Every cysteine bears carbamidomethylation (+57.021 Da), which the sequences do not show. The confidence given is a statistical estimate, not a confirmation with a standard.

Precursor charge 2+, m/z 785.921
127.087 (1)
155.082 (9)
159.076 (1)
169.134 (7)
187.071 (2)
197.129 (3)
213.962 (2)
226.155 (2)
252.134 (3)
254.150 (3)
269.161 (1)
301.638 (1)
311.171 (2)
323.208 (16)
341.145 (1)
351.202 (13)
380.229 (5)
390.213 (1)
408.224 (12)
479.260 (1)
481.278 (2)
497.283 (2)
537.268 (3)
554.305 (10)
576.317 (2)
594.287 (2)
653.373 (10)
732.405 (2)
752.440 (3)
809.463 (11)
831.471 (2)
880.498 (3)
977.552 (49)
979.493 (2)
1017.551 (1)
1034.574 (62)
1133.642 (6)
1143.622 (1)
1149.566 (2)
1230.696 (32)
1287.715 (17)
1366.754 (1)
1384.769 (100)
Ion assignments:
ion	m/z
y16	1384.769
y12	1034.574
y11	977.552
y14	1230.696
y15	1287.715
int(PGPV)	351.202
int(PGPVG)	408.224
y9	809.463
y7	653.373
y6	554.305
int(PG)	155.082
int(PV-CO)	169.134
y13	1133.642
b6	537.268
int(GPV)	254.150
y10	880.498
int(PV)	197.129
int(PGP)	252.134
y8	752.440
b7	594.287
y5	497.283
int(PAGVVG)	481.278
int(GPVG)	311.171
b2	187.071
b4	341.145
int(PG-CO)	127.087
int(PVGPAG)	479.260
a2	159.076
Peptide call: GEPGPVGPAGVVGPAGPR
Confidence: near certain
Mods: none | Chemical formula: C69H111N21O21 | Calculated monoisotopic mass: 1569.8263 Da | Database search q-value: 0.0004 | Taxon: Xenopus laevis

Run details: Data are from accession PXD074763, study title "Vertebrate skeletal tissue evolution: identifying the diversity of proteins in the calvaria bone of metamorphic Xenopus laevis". The biological source of the sample is Xenopus laevis. The digestion used trypsin. Instrument | Q Exactive HF-X. The software merged each recognised isotope cluster into one peak at charge 1.